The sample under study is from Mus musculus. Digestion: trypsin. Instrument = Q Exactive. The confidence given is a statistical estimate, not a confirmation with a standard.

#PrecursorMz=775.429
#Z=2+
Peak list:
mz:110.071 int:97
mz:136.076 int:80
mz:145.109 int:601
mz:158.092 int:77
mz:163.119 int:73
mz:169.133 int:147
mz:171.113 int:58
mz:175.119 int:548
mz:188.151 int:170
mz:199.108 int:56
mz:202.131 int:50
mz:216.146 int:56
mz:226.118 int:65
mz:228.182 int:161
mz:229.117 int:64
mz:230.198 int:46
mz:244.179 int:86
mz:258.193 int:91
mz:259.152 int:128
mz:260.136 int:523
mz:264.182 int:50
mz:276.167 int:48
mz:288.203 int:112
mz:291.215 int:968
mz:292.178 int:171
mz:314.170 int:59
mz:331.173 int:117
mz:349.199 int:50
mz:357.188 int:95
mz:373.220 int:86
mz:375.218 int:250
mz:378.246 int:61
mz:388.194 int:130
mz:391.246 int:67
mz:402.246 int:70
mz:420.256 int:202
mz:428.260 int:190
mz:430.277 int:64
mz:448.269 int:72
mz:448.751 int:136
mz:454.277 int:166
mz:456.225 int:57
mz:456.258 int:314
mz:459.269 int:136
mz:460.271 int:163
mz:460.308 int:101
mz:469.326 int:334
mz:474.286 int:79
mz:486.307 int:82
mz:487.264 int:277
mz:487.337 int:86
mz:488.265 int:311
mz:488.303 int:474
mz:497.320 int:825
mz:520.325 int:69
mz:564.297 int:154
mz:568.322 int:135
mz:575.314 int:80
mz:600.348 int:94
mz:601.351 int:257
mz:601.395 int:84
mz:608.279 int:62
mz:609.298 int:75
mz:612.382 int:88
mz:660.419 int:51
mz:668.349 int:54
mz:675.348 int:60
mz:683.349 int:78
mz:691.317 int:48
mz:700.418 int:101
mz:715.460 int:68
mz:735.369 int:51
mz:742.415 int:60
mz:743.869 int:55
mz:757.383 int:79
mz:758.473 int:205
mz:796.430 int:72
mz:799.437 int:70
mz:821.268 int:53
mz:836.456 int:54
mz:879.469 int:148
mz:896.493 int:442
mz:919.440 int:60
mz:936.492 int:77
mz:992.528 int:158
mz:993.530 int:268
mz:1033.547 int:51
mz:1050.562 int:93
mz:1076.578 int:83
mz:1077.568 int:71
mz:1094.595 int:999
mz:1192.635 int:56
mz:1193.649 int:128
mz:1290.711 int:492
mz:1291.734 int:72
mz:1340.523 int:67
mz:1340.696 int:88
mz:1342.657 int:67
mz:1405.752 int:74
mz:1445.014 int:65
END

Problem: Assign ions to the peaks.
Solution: y1 +R (175.119), y2 +L (288.203), y7 (742.415), y8 +G (799.437), y9 +P (896.493), y9^2 (448.751), y11 +PT (1094.595), y12 +V (1193.649), y13 +P (1290.711), b1 +(itraq4)-D (260.136), b2 +P (357.188), b3 +V (456.258), y1-NH3 (158.092), y9-NH3 (879.469), y11-H2O (1076.578), y11-NH3 (1077.568), a3 (428.260), GPA internal (226.118), cleaved tag (145.109)

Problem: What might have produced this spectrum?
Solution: (itraq4)-DPVPTPGPASAQLR [0.99]

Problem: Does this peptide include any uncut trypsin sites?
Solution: None.